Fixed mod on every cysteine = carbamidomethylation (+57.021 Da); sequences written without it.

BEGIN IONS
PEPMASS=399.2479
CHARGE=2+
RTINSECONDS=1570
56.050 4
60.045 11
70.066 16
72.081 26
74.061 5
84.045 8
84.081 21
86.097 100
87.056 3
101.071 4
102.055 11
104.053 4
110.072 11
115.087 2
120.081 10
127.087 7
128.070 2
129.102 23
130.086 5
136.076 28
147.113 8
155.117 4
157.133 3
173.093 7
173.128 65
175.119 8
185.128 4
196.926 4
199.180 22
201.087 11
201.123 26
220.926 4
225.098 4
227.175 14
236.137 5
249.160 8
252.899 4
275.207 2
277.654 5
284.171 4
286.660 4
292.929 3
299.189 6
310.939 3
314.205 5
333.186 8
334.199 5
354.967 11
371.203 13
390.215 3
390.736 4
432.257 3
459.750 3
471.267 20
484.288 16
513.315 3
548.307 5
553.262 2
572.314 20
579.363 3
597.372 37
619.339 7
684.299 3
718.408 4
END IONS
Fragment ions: 60.045 is a1 | 84.081 is Imm-K-17 | 86.097 is Imm-L/I | 110.072 is Imm-H | 129.102 is y1-18 | 130.086 is y1-17 | 147.113 is y1 | 173.128 is a2 | 199.180 is int. LL-28 | 201.123 is b2 | 225.098 is int. SH | 227.175 is int. LL | 284.171 is y2 | 299.189 is y5^2+ | 314.205 is b3 | 371.203 is y3 | 390.736 is parent-17^2+ | 484.288 is y4 | 579.363 is y5-18 | 597.372 is y5
Leading candidate: SLLISHK
Estimated probability: 99%
Other candidates: none found
Mods: none | Monoisotopic mass: 796.4807 Da | Error: +0.7 ppm | Intensity explained: 56% | Backbone bonds with an ion: 5 of 6 | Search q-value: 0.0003 | Taxon: Homo sapiens | Measured neutral mass: 796.481 Da | Order taken from the database: S1-L2

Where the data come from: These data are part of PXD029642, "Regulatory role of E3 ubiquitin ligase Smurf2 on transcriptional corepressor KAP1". Biological source: Homo sapiens. HEK293T cells co-transfected (PEI); NP-40 lysis; anti-FLAG (or anti-MYC) immunoprecipitation; urea elution; LC-MS/MS on Q Exactive; Proteome Discoverer searches including GlyGly (ubiquitin remnant) and phospho modifications. Conditions of this sample: strain: HEK293T; material: cells; genotype: FLAG-KAP1 overexpression. The sample was digested using trypsin. Recorded with HCD fragmentation (instrument: Q Exactive).